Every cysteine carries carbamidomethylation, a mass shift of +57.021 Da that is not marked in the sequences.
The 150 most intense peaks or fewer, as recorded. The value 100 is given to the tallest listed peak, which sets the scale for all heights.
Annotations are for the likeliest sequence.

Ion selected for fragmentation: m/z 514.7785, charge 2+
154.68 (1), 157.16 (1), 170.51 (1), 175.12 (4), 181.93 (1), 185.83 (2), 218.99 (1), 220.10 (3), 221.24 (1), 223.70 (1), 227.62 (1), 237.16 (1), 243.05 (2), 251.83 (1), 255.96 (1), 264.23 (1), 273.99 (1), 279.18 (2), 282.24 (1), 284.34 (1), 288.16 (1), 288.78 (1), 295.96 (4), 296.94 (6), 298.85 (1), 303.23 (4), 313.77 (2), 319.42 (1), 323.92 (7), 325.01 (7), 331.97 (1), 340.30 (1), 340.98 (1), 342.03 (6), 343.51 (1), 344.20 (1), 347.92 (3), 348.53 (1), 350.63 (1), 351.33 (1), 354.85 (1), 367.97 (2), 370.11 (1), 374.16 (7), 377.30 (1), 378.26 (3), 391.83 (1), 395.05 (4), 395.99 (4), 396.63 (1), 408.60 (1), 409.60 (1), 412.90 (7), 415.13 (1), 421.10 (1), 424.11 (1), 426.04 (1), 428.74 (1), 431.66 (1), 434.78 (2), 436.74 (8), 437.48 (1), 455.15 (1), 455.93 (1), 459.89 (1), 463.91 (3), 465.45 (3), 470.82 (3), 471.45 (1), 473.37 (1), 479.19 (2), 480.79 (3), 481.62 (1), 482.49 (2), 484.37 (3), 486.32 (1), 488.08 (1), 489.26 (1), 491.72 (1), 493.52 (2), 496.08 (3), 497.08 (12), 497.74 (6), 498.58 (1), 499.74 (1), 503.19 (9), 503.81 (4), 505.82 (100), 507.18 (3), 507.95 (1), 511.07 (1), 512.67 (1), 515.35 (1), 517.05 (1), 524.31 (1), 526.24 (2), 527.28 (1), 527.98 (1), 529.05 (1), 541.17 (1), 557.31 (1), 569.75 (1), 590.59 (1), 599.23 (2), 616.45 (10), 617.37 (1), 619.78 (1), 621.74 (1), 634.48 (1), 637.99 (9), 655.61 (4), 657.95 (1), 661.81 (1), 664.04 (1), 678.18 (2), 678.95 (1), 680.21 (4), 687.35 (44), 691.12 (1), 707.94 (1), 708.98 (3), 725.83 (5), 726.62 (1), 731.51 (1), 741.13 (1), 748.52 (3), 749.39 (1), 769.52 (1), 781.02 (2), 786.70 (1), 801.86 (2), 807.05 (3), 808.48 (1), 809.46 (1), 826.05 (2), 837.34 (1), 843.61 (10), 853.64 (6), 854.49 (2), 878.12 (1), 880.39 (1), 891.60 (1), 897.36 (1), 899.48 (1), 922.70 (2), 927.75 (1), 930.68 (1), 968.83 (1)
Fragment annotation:
175.12,y1 +R
303.23,y2 +Q
374.16,y3 +A
503.19,y4 +E
616.45,y5 +L
687.35,y6 +A
843.61,y8 +GV
243.05,b3 +ANG
342.03,b4 +V
526.24,b6 +AL
325.01,b4-NH3
395.05,b5-H2O
505.82,p-H2O 2+
527.28,b6 iso1
617.37,y5 iso1
Peptide call: ANGVALEAQR 0.99
Molecular formula: C42H73N15O15 | Explained intensity: 50% | Bonds covered: 8 of 9 | Observed mass: 1027.542 Da | Order not fixed by the main ion series: A1-N2

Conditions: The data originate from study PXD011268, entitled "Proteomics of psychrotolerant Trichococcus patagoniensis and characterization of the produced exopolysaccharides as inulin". The sample analysed here came from Trichococcus patagoniensis. The sample: strain: DSM 18806T; material: cells; treatment: growth at 30 °C; extract: French press lysate, in-gel tryptic digest; fraction: gel slice b. Peptides were generated by digestion with trypsin. Run on LTQ Orbitrap, fragmented with CID. Fragment tolerance: 0.5 m/z.